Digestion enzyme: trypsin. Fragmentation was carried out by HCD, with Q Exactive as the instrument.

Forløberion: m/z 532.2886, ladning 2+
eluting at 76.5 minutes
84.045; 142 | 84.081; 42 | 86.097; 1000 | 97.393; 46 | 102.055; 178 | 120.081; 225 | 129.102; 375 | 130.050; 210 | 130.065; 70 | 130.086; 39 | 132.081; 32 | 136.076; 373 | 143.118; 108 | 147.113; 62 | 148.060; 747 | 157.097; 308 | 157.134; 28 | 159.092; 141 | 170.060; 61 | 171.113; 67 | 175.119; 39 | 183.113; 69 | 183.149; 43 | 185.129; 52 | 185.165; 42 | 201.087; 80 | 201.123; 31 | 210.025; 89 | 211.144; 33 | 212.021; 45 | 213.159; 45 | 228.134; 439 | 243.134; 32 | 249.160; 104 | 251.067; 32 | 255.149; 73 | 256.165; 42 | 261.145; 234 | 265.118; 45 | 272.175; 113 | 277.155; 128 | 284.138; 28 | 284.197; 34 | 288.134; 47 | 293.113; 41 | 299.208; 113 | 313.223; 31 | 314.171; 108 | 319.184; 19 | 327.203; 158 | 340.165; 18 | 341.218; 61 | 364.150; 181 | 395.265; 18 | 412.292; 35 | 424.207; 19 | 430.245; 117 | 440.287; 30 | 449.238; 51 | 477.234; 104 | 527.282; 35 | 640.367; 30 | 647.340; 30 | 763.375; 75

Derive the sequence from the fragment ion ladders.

Precursor m/z = 532.2886, charge = 2+, neutral mass = 1062.563 Da.

y series, C-terminal residue first, counted from water plus a proton (19.018):
y1 148.060: +129.042 = E
y2 261.145: +113.085 = L/I
y3 424.207: +163.062 = Y
From the last y ion to the intact peptide (MH+): 639.36 = a gap of unknown composition

b series, reading in from the N-terminus, initial value a proton (1.007):
b ion 157.097: +156.090 = a gap consistent with R, or G + V
b ion 228.134: +71.037 = A
b ion 327.203: +99.069 = V
b ion 440.287: +113.084 = L/I
b ion 640.367: +200.080 = a gap consistent with A + E
What remains between the final b ion and the whole peptide (MH+, less water)? 405.19 = a gap of unknown composition

From these steps alone: (156.090 Da)AVL(200.080 Da)YLE. Any L could be I.

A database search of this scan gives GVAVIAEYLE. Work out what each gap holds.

The gap of 156.090 is GV, calculated 156.090.
The gap of 200.080 is AE, calculated 200.080.
The peptide's calculated mass is 1062.560 Da.

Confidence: high
Peak labels: 84.045 Imm-E-H2O, 86.097 Imm-L/I, 102.055 Imm-E, 129.102 a2, 130.050 y1-H2O, 136.076 Imm-Y, 143.118 int VA-CO, 148.060 y1, 157.097 b2, 157.134 int IA-CO, 171.113 int VA, 185.129 int IA, 185.165 int VI-CO, 201.087 int AE, 213.159 int VI, 228.134 b3, 243.134 y2-H2O, 249.160 int YL-CO, 261.145 y2, 265.118 int EY-CO, 277.155 int YL, 284.197 int AVI, 293.113 int EY, 299.208 a4, 314.171 int IAE, 327.203 b4, 364.150 int AEY, 412.292 a5, 424.207 y3, 440.287 b5, 477.234 int IAEY, 640.367 b7